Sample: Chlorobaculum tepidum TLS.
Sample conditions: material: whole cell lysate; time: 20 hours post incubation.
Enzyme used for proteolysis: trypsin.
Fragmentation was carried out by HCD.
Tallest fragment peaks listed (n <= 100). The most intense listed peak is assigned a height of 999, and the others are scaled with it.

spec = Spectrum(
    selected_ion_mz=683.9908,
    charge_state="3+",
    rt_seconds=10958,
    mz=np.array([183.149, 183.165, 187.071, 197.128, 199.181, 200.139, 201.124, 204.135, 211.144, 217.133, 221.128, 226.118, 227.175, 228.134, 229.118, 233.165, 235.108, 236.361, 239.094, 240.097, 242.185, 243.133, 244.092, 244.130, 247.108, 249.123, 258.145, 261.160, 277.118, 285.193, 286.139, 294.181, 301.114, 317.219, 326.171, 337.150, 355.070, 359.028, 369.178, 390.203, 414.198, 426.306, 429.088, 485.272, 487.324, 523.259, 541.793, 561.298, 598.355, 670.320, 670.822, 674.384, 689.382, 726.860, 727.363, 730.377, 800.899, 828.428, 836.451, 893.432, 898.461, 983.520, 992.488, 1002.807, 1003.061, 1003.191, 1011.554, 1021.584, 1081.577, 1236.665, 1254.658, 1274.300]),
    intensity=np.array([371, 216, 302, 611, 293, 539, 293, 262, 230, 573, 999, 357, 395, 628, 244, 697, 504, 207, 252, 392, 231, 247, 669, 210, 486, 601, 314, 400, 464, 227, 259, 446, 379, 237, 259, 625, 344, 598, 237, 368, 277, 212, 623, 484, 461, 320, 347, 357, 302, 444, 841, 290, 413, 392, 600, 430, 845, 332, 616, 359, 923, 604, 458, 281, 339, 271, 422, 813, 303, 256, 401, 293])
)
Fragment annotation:
- y2, 204.135
- y3, 317.219
- y5, 487.324
- y7, 689.382
- y8, 836.451
- y9, 983.520
Rank 1: EYDQWFTPFFSDGLLGK
Estimated probability: 0.90
Other contenders: none found
Formula: C99H132N20O28
Monoisotopic mass: 2048.9520 Da
Cleavages seen: 6 of 16
Observed mass: 2048.951 Da